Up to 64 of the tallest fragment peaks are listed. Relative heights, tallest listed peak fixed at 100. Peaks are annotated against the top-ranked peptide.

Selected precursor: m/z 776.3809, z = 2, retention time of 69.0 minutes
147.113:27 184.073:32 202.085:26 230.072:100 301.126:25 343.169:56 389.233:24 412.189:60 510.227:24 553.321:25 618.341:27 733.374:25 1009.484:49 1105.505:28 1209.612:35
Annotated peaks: 147.113 [y1], 389.233 [y3], 618.341 [y5], 733.374 [y6], 1009.484 [y8], 1209.612 [y10], 412.189 [b4-18], 202.085 [a2]
Assignment: NDISIFEDTQLEK (confident)
Chemical formula: C67H106N16O26
Error: +0.5 ppm
Intensity explained: 48%
Bonds covered: 6 of 12
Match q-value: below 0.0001
Protein match: UDP-N-acetylmuramoyl-tripeptide--D-alanyl-D-alanine ligase (murF, A0A0H2ZN51)
Taxon: Streptococcus pneumoniae
Observed mass: 1550.747 Da
Order taken from the database: N1-I3, S4-I5, F6-E7, T9-Q10, L11-E12

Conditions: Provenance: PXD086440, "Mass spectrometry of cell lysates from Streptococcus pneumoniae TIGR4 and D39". Species listed for the study: Streptococcus pneumoniae TIGR4 and Streptococcus pneumoniae D39. Recorded for this sample: strain: D39; genotype: wild type; material: cell lysate; extract: size-exclusion fractions 4-5, >10 kDa, SDS-PAGE band. Protease used: trypsin. Tandem mass spectra were obtained on Q Exactive HF.